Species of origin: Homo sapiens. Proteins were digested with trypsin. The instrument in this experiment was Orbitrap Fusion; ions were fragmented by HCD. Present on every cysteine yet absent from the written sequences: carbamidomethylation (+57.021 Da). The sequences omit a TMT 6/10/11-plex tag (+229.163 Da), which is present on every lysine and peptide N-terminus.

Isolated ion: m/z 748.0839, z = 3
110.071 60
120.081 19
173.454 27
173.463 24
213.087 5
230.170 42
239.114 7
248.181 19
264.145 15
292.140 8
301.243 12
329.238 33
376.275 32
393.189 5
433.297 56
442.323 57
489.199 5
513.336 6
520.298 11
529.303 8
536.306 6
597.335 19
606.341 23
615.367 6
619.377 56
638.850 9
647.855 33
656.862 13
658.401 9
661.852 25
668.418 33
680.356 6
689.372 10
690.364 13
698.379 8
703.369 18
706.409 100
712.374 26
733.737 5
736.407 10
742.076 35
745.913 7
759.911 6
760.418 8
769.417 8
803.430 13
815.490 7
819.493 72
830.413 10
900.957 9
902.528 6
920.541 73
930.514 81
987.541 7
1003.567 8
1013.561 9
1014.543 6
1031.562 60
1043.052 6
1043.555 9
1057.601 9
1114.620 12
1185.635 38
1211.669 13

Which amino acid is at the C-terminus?
Lysine (K).

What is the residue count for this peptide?
16 residues.

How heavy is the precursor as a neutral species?
2241.230 Da, found by subtracting 1.00728 from the m/z and multiplying the difference by 3.

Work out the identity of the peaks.
y4 706.41, b6 930.51, y6 920.54, y5 819.49, imm. H 110.07, b7 1031.56, b2 442.32, y3 619.38, y2 433.30, tag ion 230.17, b9 1185.64, precursor-H2O^3 742.08, b1 329.24, b4 668.42, y10-H2O^2 647.86, y1 376.28, b11^2 712.37, b10^2 661.85, y9^2 606.34, imm. F 120.08, y9-H2O^2 597.34, b11-H2O^2 703.37, b13-H2O^2 803.43, y10^2 656.86, y9 1211.67, y8 1114.62, a1 301.24, y7-H2O^2 520.30, y7 1057.60, y14^2 900.96, y7^2 529.30, a7 1003.57, int PGH 292.14, b12-H2O^2 isotope 760.42, b5 815.49, int HT 239.11, b12-H2O^2 759.91, y6-H2O 902.53, int TPGH 393.19, int PEFD 489.20

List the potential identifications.
VLPEFDTPGHTLSWGK
Confidence: 99%

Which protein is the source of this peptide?
Beta-hexosaminidase subunit beta (HEXB, P07686), residues 285 to 300.

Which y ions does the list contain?
y1, y2, y3, y4, y5, y6, y7, y8, y9, y10 and y14.

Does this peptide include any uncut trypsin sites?
There are none.